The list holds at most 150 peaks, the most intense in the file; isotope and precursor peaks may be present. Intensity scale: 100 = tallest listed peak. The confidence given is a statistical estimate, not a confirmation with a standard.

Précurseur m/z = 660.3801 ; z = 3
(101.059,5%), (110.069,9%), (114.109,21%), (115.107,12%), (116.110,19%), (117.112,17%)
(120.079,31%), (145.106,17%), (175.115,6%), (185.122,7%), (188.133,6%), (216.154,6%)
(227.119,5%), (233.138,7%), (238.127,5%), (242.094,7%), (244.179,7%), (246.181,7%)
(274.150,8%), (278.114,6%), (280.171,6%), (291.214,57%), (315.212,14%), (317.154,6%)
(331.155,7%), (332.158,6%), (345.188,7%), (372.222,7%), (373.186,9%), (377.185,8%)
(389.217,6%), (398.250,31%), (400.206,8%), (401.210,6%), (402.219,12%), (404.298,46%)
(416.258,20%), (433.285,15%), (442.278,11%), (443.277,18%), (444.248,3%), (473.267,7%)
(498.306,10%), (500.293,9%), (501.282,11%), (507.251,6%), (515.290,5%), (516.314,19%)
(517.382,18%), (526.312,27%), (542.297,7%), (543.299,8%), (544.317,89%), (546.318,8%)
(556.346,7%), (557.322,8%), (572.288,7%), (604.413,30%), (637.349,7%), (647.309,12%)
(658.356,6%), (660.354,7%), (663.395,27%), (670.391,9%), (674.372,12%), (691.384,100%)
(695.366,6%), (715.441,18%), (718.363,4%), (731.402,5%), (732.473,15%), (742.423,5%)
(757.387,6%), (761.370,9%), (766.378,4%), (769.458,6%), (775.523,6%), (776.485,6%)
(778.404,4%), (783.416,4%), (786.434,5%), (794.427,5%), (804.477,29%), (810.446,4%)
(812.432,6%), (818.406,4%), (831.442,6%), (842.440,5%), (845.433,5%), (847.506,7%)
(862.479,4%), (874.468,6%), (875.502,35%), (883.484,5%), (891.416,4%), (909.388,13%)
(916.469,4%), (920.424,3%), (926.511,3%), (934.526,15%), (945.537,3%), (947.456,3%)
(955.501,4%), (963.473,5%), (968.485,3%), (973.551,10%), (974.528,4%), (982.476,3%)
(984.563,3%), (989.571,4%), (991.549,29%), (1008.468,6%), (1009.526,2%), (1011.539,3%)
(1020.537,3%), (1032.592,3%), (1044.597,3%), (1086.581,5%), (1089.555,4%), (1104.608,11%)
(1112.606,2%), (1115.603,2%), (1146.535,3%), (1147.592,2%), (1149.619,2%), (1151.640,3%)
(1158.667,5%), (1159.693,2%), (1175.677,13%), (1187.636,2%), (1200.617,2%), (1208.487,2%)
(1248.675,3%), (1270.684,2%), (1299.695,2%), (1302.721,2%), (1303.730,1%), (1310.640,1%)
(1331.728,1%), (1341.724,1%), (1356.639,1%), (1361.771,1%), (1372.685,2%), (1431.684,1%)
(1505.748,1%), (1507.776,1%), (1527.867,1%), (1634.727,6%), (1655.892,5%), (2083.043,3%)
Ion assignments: 114.109 reporter ion, 115.107 reporter ion, 116.110 reporter ion, 117.112 reporter ion, 120.079 imm(F), 244.179 b(1), 291.214 y(1), 315.212 b(2), 389.217 internal QFI, 398.250 b(3)-H2O, 404.298 y(2), 416.258 b(3), 517.382 y(3), 526.312 b(4)-H2O, 544.317 b(4), 604.413 y(4), 663.395 a(5), 674.372 b(5)-NH3, 691.384 b(5), 715.441 y(5)-NH3, 732.473 y(5), 804.477 b(6), 847.506 y(6), 875.502 b(7), 934.526 y(7), 973.551 y(8)-H2O, 974.528 y(8)-NH3, 991.549 y(8), 1115.603 b(10)-NH3, 1158.667 y(10)-NH3, 1175.677 y(10)
Proposed peptides: {"(itraq4)-VATQFIAIGSDQSLLK(itraq4)": "confident"}
Molecular formula: C84[13C]6H151N21[15N]2O26; Calculated mass: 1978.1343 Da

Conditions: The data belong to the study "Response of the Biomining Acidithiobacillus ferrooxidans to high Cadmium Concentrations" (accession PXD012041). The sample originates from Acidithiobacillus ferrooxidans ATCC 53993. The study asks how the biomining acidophile Acidithiobacillus ferrooxidans ATCC 53993 copes with high cadmium concentrations. Cells grown without cadmium, cells adapted to 100 mM CdSO4 and cells given a 60 min shock in 75 mM CdSO4 were compared by iTRAQ 4-plex quantitative proteomics. The three labelled samples were pooled into one mix, which was injected three times as technical replicates. Experimental condition: strain: ATCC 53993; material: cells; itraq mix: control (114), adapted to 100 mM CdSO4 (115), 60 min shock in 75 mM CdSO4 (116). The enzyme used for digestion was trypsin. What were the spectra measured on? TripleTOF 5600.